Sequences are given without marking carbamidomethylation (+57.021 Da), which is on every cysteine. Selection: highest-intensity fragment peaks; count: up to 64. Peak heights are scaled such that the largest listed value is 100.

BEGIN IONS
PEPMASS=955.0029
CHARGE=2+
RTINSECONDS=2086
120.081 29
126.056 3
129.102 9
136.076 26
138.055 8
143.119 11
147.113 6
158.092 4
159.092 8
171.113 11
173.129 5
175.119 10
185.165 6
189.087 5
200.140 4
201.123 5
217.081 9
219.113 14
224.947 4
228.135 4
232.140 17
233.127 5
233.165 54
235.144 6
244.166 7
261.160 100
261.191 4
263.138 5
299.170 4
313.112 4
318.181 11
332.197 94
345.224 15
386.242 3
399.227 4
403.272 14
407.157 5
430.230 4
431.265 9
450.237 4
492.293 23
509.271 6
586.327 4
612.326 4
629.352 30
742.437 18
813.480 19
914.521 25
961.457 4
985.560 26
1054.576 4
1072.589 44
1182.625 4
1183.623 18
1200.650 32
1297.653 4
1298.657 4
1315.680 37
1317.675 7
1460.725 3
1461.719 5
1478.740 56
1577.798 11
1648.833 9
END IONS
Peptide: LFAVYDQSATALHFLGR (99%)
PTMs: none
Molecular formula: C89H133N23O24
Theoretical neutral mass: 1907.9894 Da
Intensity explained: 85%
Organism: Homo sapiens
Cleavage: one end was not made by the enzyme
Residues the ladder does not order: L1-F2
Assignments: y1 = 175.12 | y2 = 232.14 | y3 = 345.22 | y4 = 492.29 | y5 = 629.35 | y6 = 742.44 | y7 = 813.48 | y8 = 914.52 | y9 = 985.56 | y10 = 1072.59 | y11 = 1200.65 | y12 = 1315.68 | y13 = 1478.74 | y14 = 1577.80 | y15 = 1648.83 | b2 = 261.16 | b3 = 332.20 | b4 = 431.27 | y1-NH3 = 158.09 | y5-NH3 = 612.33 | y10-H2O = 1054.58 | y11-NH3 = 1183.62 | y12-H2O = 1297.65 | y12-NH3 = 1298.66 | y13-H2O = 1460.73 | y13-NH3 = 1461.72 | a2 = 233.17 | a4 = 403.27 | internal AV-CO = 143.12 | internal AV = 171.11 | internal FA = 219.11 | internal VY-CO = 235.14 | internal VY = 263.14 | internal FAV = 318.18 | internal YDQ = 407.16 | Imm-F = 120.08 | Imm-Y = 136.08

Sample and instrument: The specimen is from Homo sapiens. Serum proteomes were profiled longitudinally in mother-infant dyads with HLA-conferred type 1 diabetes susceptibility, where infants were weaned to extensively hydrolyzed or regular infant formula. Maternal samples were taken in pregnancy, at delivery and postpartum, and infant samples from cord blood onward, to study feeding effects, dyad correlations and perinatal and age-related changes. Conditions of this sample: material: serum; clinical group: HLA-conferred type 1 diabetes risk; time: time of delivery. Cleavage enzyme: trypsin. Instrument and fragmentation method: Q Exactive HF, HCD.